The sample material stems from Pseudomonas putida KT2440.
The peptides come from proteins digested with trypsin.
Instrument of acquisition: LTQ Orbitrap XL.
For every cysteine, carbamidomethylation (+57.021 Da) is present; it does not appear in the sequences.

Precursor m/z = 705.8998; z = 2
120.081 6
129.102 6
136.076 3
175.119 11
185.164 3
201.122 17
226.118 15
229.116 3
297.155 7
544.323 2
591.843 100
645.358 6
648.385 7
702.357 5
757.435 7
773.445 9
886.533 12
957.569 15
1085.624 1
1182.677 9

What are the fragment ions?
175.119: y1+
201.122: a2+
226.118: int(PQ)
229.116: b2+
297.155: int(PQA)
591.843: y10++
645.358: y5+
648.385: y11++
773.445: y6+
886.533: y7+
957.569: y8+
1085.624: y9+
1182.677: y10+

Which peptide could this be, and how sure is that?
DLPQALKEVLER 99%

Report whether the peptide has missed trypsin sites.
It contains 1, located after K7.

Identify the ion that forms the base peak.
Ion y10++ is the peak at m/z 591.843: the last 10 residues (PQALKEVLER), charge 2+.

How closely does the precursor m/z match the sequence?
The theoretical m/z is 705.9012, which gives an error of -2.0 ppm.